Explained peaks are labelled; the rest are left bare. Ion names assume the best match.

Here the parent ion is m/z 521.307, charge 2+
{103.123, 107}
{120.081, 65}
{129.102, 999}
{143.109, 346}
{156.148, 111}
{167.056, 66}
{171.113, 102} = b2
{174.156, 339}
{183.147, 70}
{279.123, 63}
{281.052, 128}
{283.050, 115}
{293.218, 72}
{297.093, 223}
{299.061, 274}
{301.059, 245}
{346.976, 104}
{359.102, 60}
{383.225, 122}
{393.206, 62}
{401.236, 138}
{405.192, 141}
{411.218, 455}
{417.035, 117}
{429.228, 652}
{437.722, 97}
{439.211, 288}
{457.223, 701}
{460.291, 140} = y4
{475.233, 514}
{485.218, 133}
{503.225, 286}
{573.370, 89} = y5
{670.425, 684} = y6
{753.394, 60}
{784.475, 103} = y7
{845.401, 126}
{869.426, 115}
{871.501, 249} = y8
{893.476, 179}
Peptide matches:
* GISNPIATIR, 0.99
Elemental formula: C45H80N14O14; Calculated mass: 1040.5978 Da; Bonds covered: 5 of 9; Order not fixed by the main ion series: G1-I2, A7-R10

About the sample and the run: The enzyme used for digestion was trypsin.